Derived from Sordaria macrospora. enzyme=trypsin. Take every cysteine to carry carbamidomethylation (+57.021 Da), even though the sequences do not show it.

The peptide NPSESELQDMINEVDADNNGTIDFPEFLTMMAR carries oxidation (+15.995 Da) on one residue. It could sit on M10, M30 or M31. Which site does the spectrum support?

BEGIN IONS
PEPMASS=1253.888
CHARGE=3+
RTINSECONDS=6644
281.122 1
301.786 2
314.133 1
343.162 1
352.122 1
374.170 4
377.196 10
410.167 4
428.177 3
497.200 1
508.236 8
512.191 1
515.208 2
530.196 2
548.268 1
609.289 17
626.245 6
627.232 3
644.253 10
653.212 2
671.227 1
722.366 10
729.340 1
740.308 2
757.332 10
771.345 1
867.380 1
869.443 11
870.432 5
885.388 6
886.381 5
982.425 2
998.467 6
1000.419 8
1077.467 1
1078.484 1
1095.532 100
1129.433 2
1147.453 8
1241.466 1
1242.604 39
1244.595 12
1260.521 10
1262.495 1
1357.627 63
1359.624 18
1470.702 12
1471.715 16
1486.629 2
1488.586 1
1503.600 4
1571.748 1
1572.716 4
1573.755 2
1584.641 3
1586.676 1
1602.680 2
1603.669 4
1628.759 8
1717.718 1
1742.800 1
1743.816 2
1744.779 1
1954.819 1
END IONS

The ions y9 at 1095.532, y10 at 1242.604 and y11 at 1357.627 fit M10 and not M30. The ions y9 at 1095.532, y10 at 1242.604 and y11 at 1357.627 fit M10 and not M31. M10 bears the modification, and the peptide is NPSESELQDM(ox)INEVDADNNGTIDFPEFLTMMAR.

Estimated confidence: near certain, 99%
Explained peaks: 1095.532 is y9 | 1357.627 is y11 | 1242.604 is y10 | 609.289 is y5 | 1471.715 is y12+i | 1470.702 is y12 | 869.443 is y7 | 377.196 is y3 | 644.253 is b6 | 1260.521 is b11 | 757.332 is b7 | 722.366 is y6 | 1147.453 is b10 | 1000.419 is b9 | 508.236 is y4 | 1628.759 is y14 | 998.467 is y8 | 626.245 is b6-H2O | 885.388 is b8 | 374.170 is int FPE | 410.167 is b4-H2O | 1503.600 is b13 | 627.232 is b6-NH3 | 428.177 is b4 | 740.308 is b7-NH3 | 1129.433 is b10-H2O | 982.425 is b9-H2O | 1743.816 is y15+i | 515.208 is b5 | 1602.680 is b14 | 1486.629 is b13-NH3 | 1571.748 is y13 | 314.133 is int PSE | 497.200 is b5-H2O | 343.162 is int NEV | 1742.800 is y15 | 548.268 is y9²⁺ | 1717.718 is b15 | 729.340 is a7 | 867.380 is b8-H2O | 281.122 is b3-H2O